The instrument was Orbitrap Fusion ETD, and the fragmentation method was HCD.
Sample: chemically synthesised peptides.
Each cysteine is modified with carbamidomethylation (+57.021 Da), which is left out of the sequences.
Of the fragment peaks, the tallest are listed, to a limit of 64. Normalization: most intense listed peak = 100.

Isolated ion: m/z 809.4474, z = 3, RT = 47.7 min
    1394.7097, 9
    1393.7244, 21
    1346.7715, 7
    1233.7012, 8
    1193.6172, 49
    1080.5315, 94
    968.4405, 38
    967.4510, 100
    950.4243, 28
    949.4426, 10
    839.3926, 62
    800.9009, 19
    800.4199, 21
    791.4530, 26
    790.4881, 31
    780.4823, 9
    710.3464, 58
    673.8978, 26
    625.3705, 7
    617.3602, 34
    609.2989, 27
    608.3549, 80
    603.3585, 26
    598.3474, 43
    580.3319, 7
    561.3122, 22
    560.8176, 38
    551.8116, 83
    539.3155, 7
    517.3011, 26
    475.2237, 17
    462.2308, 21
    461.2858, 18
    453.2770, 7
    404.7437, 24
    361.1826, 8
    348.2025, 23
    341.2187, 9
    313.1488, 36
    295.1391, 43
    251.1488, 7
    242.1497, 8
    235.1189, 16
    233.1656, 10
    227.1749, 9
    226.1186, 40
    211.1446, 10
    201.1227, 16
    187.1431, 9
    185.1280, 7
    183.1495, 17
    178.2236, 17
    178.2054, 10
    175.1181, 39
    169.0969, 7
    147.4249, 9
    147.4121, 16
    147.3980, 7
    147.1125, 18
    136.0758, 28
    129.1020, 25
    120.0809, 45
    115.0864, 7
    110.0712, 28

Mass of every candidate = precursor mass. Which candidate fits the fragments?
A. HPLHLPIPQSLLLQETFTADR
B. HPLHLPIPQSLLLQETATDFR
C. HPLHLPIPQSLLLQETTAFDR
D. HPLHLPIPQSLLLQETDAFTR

A, i.e. HPLHLPIPQSLLLQETFTADR. In terms of matched b and y ions, the counts are 21 for A, 19 for B, 19 for C and 19 for D.

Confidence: 0.98
Ion assignments:
175.1181  y1
361.1826  y3
462.2308  y4
609.2989  y5
710.3464  y6
839.3926  y7
967.4510  y8
1080.5315  y9
1193.6172  y10
1393.7244  y12
235.1189  b2
348.2025  b3
598.3474  b5
404.7437  b7^2
453.2770  b8^2
517.3011  b9^2
560.8176  b10^2
1233.7012  b11
617.3602  b11^2
1346.7715  b12
673.8978  b12^2
949.4426  y8-H2O
950.4243  y8-NH3
475.2237  y8-H2O^2
580.3319  b5-H2O
551.8116  b10-H2O^2
608.3549  b11-H2O^2
183.1495  PL-CO internal
201.1227  SL internal
211.1446  PL internal
226.1186  PQ internal
227.1749  LL internal
242.1497  LQ internal
251.1488  LH internal
295.1391  PQS-H2O internal
313.1488  PQS internal
461.2858  PLHL internal
539.3155  PQSLL internal
110.0712  imm H
120.0809  imm F
561.3122  b10^2+i
968.4405  y8+i
1394.7097  y12+i